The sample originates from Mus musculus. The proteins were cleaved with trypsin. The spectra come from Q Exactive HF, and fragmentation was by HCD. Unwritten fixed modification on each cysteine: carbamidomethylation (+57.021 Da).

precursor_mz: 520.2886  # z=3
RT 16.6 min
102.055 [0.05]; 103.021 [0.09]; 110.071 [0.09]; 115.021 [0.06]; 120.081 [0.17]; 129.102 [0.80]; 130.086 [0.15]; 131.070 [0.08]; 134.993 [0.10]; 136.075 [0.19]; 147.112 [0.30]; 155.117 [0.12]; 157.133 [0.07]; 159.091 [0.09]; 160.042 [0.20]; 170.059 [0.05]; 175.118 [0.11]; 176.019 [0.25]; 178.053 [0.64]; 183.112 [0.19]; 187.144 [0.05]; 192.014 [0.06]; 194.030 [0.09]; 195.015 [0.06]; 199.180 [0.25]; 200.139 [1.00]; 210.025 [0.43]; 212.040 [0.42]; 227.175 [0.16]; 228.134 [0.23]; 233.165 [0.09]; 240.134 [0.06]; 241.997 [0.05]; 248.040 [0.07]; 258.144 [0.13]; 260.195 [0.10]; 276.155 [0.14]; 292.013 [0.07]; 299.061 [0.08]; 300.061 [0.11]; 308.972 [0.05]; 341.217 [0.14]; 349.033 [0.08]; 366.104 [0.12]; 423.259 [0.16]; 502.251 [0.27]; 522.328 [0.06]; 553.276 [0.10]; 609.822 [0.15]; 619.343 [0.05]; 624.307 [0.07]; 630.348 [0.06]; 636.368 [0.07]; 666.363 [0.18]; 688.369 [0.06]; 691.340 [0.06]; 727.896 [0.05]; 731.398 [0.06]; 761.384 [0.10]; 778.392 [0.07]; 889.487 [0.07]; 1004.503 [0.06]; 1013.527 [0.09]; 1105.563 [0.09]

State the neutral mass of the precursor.
(m/z − 1.00728) × 3 = 1557.844 Da.

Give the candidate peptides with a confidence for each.
1. NLLLTDKMKPEEK (0.99)

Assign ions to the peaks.
102.055 → imm(E)
129.102 → y1-H2O+
130.086 → y1-NH3+
147.112 → y1+
200.139 → a2+
228.134 → b2+
258.144 → y2-H2O+
276.155 → y2+
341.217 → b3+
502.251 → y4+
553.276 → y9++
609.822 → y10++
630.348 → y5+
666.363 → y11++
761.384 → y6+
889.487 → y7+
1004.503 → y8+
1105.563 → y9+

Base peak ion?
The annotation at m/z 200.139 is a2+, which stands for the first 2 residues (NL), charge 1+, minus CO.

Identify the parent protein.
Testis-specific serine kinase substrate (Tsks, O54887), residues 524 to 536.